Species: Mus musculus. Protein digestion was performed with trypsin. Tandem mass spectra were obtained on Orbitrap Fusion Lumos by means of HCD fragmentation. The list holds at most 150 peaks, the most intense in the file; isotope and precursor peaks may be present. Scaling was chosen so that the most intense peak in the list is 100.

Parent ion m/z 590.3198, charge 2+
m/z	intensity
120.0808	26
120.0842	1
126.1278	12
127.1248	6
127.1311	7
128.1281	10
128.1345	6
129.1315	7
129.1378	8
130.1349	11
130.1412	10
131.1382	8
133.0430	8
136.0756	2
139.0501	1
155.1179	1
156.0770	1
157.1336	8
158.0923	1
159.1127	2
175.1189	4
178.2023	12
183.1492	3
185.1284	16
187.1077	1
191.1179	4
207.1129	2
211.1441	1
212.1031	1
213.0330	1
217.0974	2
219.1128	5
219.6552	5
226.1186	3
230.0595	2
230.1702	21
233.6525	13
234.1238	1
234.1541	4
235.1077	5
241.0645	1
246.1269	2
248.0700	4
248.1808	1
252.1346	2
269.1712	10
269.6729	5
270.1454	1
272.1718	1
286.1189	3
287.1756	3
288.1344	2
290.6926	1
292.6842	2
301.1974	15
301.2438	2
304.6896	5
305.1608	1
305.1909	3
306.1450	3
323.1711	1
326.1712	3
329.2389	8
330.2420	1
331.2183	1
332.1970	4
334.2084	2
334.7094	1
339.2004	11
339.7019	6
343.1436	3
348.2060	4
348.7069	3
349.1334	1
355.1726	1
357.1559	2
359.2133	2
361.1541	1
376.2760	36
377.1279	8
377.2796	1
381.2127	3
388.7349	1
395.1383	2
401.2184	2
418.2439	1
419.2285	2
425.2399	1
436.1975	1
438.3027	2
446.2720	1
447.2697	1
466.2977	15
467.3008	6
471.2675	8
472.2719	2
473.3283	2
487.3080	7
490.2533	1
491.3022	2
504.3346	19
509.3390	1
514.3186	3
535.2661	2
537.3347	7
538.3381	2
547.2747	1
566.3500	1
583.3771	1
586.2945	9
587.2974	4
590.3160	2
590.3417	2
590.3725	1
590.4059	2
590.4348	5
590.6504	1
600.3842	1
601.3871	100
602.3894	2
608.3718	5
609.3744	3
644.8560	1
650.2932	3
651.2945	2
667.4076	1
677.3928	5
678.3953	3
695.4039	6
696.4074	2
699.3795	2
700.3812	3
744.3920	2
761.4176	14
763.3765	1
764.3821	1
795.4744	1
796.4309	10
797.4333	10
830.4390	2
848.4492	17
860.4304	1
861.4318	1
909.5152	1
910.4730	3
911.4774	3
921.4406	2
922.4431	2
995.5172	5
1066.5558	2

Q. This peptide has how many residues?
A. Number of residues: 8.

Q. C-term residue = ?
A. Lysine, i.e. K.

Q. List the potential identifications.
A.
1) IAFSC[Carbamidomethyl]PQK[TMT6plex]	90%

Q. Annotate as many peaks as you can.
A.
  120.0808 imm F
  126.1278 tag reporter
  127.1248 tag reporter
  127.1311 tag reporter
  128.1281 tag reporter
  128.1345 tag reporter
  129.1315 tag reporter
  129.1378 tag reporter
  130.1349 tag reporter
  130.1412 tag reporter
  131.1382 tag reporter
  133.0430 imm C(cam)
  157.1336 a2
  185.1284 b2
  191.1179 int(AF-CO)
  207.1129 int(FS-CO)
  217.0974 int(FS-H2O)
  219.1128 int(AF)
  226.1186 int(PQ)
  230.0595 int(SC[Carbamidomethyl]-H2O)
  230.1702 tag ion
  235.1077 int(FS)
  248.0700 int(SC[Carbamidomethyl])
  288.1344 int(AFS-H2O)
  306.1450 int(AFS)
  332.1970 b3
  376.2760 y1
  377.1279 int(FSC[Carbamidomethyl]-H2O)
  377.2796 y1 13C
  381.2127 y4++
  395.1383 int(FSC[Carbamidomethyl])
  401.2184 b4-H2O
  419.2285 b4
  487.3080 y2-NH3
  504.3346 y2
  583.3771 y3-H2O
  601.3871 y3
  602.3894 y3 13C
  744.3920 y4-NH3
  761.4176 y4
  830.4390 y5-H2O
  848.4492 y5
  995.5172 y6
  1066.5558 y7

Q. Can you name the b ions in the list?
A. b2, b3 and b4.